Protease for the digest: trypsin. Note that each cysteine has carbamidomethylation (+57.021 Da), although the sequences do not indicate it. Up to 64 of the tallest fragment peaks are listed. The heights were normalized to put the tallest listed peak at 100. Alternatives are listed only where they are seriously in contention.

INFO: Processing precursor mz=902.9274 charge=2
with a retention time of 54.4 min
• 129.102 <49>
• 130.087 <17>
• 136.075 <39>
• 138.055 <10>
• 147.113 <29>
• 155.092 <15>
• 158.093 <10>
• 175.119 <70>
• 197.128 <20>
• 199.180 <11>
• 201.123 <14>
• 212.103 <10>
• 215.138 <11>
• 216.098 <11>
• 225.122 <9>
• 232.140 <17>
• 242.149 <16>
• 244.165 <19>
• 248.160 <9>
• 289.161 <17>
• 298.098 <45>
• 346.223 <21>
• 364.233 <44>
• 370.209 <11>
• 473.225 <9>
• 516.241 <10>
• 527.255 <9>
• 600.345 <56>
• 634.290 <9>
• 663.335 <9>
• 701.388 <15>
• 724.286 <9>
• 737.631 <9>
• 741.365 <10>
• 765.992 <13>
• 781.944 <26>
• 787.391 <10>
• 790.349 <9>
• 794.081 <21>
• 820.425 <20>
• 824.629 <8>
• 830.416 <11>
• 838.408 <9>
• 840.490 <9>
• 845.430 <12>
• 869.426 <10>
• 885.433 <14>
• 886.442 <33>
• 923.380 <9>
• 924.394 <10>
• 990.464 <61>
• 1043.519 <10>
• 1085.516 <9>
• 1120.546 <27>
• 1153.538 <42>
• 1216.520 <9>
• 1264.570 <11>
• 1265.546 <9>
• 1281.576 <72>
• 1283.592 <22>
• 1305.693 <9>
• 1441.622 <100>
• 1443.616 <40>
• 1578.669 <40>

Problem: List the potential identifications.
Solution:
1. IIHCQYCETPLTNR (confidence 99%)

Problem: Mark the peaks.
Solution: 136.08: Y immonium; 158.09: y1-NH3; 175.12: y1; 197.13: internal-LT-H2O; 199.18: a2; 215.14: internal-LT; 216.10: internal-TN; 289.16: y2; 298.10: internal-HC; 346.22: b3-H2O; 364.23: b3; 600.35: y5; 701.39: y6; 990.46: y8; 1153.54: y9; 1264.57: y10-NH3; 1281.58: y10; 1441.62: y11; 1578.67: y12

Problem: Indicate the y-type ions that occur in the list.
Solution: y1, y2, y5, y6, y8, y9, y10, y11 and y12.